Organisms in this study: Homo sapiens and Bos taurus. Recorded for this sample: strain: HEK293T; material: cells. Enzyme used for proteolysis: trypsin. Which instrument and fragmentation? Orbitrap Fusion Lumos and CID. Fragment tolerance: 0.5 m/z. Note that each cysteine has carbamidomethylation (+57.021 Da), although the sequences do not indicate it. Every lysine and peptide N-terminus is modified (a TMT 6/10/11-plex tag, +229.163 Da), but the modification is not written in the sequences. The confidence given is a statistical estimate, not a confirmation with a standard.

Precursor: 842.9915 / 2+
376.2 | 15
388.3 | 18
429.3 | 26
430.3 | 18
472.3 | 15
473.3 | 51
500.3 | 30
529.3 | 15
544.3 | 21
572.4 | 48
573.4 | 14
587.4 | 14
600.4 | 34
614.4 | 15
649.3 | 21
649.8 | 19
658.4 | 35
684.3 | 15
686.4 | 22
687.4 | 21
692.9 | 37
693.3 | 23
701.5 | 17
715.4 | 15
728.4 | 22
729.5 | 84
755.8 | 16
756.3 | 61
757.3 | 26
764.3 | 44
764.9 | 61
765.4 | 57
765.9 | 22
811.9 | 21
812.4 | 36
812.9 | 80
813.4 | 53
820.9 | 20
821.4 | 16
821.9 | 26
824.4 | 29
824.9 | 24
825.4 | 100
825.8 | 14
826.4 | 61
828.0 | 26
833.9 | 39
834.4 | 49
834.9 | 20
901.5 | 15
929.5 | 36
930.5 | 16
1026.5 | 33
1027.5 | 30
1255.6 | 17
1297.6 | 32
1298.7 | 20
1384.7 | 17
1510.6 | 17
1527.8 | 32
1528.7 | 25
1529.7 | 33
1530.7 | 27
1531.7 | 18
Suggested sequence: ASPSKPASAPASR
Confidence in the match: 99%
Modified residues: only the fixed ones | Theoretical neutral mass: 1683.9674 Da | From protein: Microtubule-associated protein 4 (MAP4, P27816) | Protein positions: 786-798
Fragment annotation: {"b(2)": 388.3, "a(4)": 544.3, "b(4)": 572.4, "b(4) 13C": 573.4, "y(11)^2+": 649.3, "y(12)^2+": 692.9, "y(8)": 756.3, "y(8) 13C": 757.3, "precursor-H2O^2+": 833.9, "a(5)": 901.5, "b(5)": 929.5, "b(5) 13C": 930.5, "b(6)": 1026.5, "b(9)": 1255.6, "y(11)": 1297.6, "y(11) 13C": 1298.7, "y(12)": 1384.7, "b(12)": 1510.6}